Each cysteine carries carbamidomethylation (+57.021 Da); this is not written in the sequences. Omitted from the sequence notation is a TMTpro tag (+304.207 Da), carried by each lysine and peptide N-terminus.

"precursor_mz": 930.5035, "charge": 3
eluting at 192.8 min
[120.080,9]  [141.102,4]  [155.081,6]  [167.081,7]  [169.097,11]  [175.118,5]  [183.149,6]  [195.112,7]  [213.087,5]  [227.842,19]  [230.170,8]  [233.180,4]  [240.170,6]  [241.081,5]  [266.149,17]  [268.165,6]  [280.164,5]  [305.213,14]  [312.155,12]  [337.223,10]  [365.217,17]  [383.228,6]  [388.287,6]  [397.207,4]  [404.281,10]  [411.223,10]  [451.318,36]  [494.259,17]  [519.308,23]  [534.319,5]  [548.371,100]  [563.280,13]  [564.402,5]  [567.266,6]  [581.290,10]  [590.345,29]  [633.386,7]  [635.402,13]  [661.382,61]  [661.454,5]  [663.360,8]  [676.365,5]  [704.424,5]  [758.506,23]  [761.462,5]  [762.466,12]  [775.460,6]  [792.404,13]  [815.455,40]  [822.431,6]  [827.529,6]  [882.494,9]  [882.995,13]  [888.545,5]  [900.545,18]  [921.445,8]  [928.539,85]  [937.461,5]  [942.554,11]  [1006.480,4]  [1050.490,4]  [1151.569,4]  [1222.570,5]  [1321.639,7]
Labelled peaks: 548.371 [y2], 928.539 [b7], 661.382 [b4], 815.455 [b6], 451.318 [y1], 590.345 [b3], 519.308 [b2], 758.506 [y4], 900.545 [a7], 266.149 [PPA internal], 365.217 [PGIP internal], 494.259 [PPAVE internal], 305.213 [cleaved tag], 882.995 [y14-H3PO4^2 13C], 942.554 [y6-H3PO4], 169.097 [AP internal], 404.281 [b1], 581.290 [PPAVES internal], 882.494 [y14-H3PO4^2], 633.386 [a4], 195.112 [PP internal], 155.081 [PG internal], 268.165 [PGI internal], 827.529 [y5-H3PO4], 661.454 [y3], 1151.569 [y7-NH3], 397.207 [PAVE internal], 141.102 [AP-CO internal]
Best hit: VDAAPGIPPAVESIQDS[Phospho]PLPK
Est. probability: 0.99
Alternatives: nothing close
Molecular formula: C110[13C]14H204N25[15N]4O40P
Precursor mass error: -0.8 ppm
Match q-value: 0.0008
Protein's organism: Homo sapiens

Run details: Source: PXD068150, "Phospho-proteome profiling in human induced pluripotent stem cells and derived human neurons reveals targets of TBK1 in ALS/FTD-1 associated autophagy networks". Derived from Homo sapiens. The sample: method: TMTpro 18-plex, Orbitrap HCD MS2. Proteins were proteolysed with trypsin. Which fragmentation method? HCD.